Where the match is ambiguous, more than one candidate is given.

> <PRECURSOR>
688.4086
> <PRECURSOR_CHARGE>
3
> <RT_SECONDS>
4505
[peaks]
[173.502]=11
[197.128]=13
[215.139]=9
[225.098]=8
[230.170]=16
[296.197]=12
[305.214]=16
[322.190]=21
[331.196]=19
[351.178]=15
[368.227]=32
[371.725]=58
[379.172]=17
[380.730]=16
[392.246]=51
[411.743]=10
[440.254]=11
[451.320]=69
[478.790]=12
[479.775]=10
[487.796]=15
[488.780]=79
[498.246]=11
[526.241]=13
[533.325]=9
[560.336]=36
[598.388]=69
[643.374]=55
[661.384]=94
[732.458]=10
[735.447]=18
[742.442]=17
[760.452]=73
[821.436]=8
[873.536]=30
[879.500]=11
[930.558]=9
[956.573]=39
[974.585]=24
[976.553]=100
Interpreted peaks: 976.553 = y6, 661.384 = b4, 488.780 = y6(2+), 760.452 = b5, 598.388 = y2, 451.320 = y1, 643.374 = b4-18, 392.246 = b1, 956.573 = b7-18, 560.336 = b3, 368.227 = y3(2+), 873.536 = b6, 974.585 = b7, 735.447 = y3, 742.442 = b5-18, 379.172 = int(PGSH), 305.214 = tag ion, 526.241 = int(PGSHF), 197.128 = int(LT-18), 879.500 = y5, 440.254 = y5(2+), 411.743 = y4(2+), 479.775 = y6-18(2+), 732.458 = a5, 215.139 = int(LT), 225.098 = int(SH)
Potential peptides:
* [TMTpro]-SPATVLTIPGSHFK[TMTpro] (confidence 99%)
Modifications: a TMTpro tag on the N-terminus and a TMTpro tag on K14
Calculated monoisotopic mass: 2062.2072 Da
Precursor mass error: -1.6 ppm
Cleavages seen: 12 of 13
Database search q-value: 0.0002
Protein's organism: Rattus norvegicus
Stretches of unproven order: P2-A3

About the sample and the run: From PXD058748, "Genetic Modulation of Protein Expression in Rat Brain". The sample comes from Rattus norvegicus. Conditions of this sample: material: whole brain. Enzymatic digestion was performed using trypsin. Tandem mass spectra were obtained on Orbitrap Fusion by means of HCD fragmentation.